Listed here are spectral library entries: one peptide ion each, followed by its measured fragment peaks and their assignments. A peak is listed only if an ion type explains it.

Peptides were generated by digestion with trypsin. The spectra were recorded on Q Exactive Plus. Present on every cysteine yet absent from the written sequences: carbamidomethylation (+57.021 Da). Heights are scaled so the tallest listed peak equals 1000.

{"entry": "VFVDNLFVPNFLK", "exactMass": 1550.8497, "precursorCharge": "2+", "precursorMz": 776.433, "mz": [120.081, 129.102, 130.086, 147.112, 187.107, 197.128, 200.139, 212.102, 215.102, 219.148, 228.133, 230.076, 233.164, 247.143, 260.196, 261.159, 311.171, 329.145, 343.160, 346.211, 359.170, 362.170, 375.201, 407.264, 442.228, 461.238, 476.212, 490.230, 521.305, 558.255, 601.334, 618.359, 671.341, 688.364, 717.426, 818.407, 864.495, 977.578, 1091.617, 1206.650, 1305.707], "RelativeIntensity": [425, 80, 40, 83, 19, 15, 15, 134, 25, 502, 18, 53, 15, 448, 38, 15, 19, 86, 114, 40, 251, 58, 49, 64, 54, 41, 20, 49, 23, 54, 63, 1000, 54, 42, 213, 16, 332, 87, 60, 144, 106], "assignment": ["Imm-F", "y1-H2O", "y1-NH3", "y1", "VD-CO internal", "VP internal", "NL-CO internal", "PN internal", "VD internal", "a2", "NL internal", "DN internal", "LF-CO internal", "b2", "y2", "LF internal", "VPN internal", "VDN internal", "DNL internal", "b3", "PNF internal", "FVD internal", "NLF internal", "y3", "VDNL internal", "b4", "FVDN internal", "DNLF internal", "y4", "b5-NH3", "y5-NH3", "y5", "b6-NH3", "b6", "y6", "b7-NH3", "y7", "y8", "y9", "y10", "y11"]}
Confidence: almost certain

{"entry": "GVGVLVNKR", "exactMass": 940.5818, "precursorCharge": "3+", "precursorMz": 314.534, "mz": [72.081, 84.081, 86.097, 129.102, 157.097, 158.092, 175.119, 270.181, 303.215, 393.252, 400.227, 417.256, 516.325, 629.408, 639.383], "RelativeIntensity": [1000, 139, 414, 709, 117, 10, 81, 40, 11, 16, 13, 112, 162, 177, 34], "assignment": ["Imm-V", "Imm-K-NH3", "Imm-L/I", "a2", "b2", "y1-NH3", "y1", "GVL internal", "y2", "y7²⁺", "y3-NH3", "y3", "y4", "y5", "b7"]}
Confidence: almost certain

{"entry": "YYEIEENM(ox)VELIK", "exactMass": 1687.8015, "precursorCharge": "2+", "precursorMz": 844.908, "mz": [129.102, 130.086, 136.076, 147.112, 201.124, 215.139, 225.124, 229.119, 243.134, 260.197, 265.116, 293.113, 299.138, 327.133, 373.280, 428.182, 456.175, 502.321, 601.393, 798.475, 862.468, 927.516, 991.511, 1056.559, 1102.544, 1120.558, 1169.640, 1233.634, 1298.678, 1362.689], "RelativeIntensity": [119, 116, 806, 171, 29, 43, 26, 33, 55, 35, 36, 125, 1000, 545, 38, 29, 328, 96, 36, 42, 106, 47, 136, 176, 31, 244, 104, 196, 153, 53], "assignment": ["y1-H2O", "y1-NH3", "Imm-Y", "y1", "VE-CO internal", "EI-CO internal", "EI-H2O internal", "VE internal", "EI internal", "y2", "YE-CO internal", "YE internal", "a2", "b2", "y3", "a3", "b3", "y4", "y5", "y7-CH4SO", "y7", "y8-CH4SO", "y8", "y9-CH4SO", "y9-H2O", "y9", "y10-CH4SO", "y10", "y11-CH4SO", "y11"]}
Confidence: almost certain